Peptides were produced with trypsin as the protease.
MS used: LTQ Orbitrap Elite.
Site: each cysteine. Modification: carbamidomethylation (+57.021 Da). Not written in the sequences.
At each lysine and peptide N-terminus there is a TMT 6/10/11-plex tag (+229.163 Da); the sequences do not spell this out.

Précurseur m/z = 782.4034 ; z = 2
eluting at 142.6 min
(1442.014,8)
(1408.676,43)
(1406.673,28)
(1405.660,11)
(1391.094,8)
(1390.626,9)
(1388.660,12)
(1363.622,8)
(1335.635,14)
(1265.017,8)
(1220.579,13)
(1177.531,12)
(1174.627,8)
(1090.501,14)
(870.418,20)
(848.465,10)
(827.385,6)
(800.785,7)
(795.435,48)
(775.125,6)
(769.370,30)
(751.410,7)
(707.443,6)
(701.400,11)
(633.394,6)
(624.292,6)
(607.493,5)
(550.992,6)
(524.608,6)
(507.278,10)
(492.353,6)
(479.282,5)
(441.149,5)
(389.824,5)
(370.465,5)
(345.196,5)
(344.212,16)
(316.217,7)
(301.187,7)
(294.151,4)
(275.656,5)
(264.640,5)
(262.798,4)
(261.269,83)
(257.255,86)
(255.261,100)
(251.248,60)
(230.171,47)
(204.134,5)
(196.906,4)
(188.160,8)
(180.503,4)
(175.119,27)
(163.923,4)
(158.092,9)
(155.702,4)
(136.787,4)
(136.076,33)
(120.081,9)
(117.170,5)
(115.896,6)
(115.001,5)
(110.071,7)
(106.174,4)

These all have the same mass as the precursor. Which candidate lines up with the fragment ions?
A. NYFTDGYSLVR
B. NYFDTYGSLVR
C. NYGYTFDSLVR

B; NYFDTYGSLVR. Matched b and y ions per candidate: 7 for A, 9 for B and 6 for C.

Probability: 99%
Fragment matches: 795.44 y7, 230.17 tag ion, 136.08 immonium Y, 769.37 b4, 175.12 y1, 870.42 b5, 344.21 b1, 1090.50 b7, 1220.58 y10, 1177.53 b8, 507.28 b2, 120.08 immonium F, 158.09 y1-NH3, 316.22 a1, 479.28 a2